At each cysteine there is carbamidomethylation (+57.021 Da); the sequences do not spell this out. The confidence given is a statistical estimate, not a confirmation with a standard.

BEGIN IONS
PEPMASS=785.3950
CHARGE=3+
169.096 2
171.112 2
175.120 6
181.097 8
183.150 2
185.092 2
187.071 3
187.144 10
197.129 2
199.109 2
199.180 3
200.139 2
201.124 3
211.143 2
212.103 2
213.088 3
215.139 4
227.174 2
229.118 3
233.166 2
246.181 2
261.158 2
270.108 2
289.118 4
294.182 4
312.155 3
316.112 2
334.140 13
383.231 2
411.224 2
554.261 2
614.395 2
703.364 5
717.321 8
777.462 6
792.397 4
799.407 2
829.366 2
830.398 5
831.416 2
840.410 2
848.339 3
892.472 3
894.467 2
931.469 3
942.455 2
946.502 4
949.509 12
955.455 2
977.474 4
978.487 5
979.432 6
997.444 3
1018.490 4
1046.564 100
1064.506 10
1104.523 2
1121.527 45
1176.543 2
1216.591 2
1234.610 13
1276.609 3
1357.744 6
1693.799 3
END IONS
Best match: DGTCTVSYLPTLPGDYNILVR, 0.90
Modifications: only the fixed ones | Chemical formula: C104H164N26O34S | Mass error: +0.3 ppm | Protein match: Filamin-B isoform X1 (flnba, A0AC58GU10) | Protein positions: 1874-1894 | Precursor neutral mass: 2353.163 Da | Order taken from the database: D1-L9, P10-L12, N17-V20
Annotation: [(175.120, "y1"), (270.108, "internal-PGD"), (614.395, "y5"), (777.462, "y6"), (892.472, "y7"), (949.509, "y8"), (979.432, "b9-H2O"), (997.444, "b9"), (1046.564, "y9"), (1357.744, "y12")]

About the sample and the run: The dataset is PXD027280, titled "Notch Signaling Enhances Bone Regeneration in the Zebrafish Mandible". Organism of origin: Danio rerio. The sample: material: regenerating mandible tissue. Peptides were generated by digestion with trypsin. Note that the instrument was Q Exactive HF. Note that fragments of known charge are reported as if singly charged.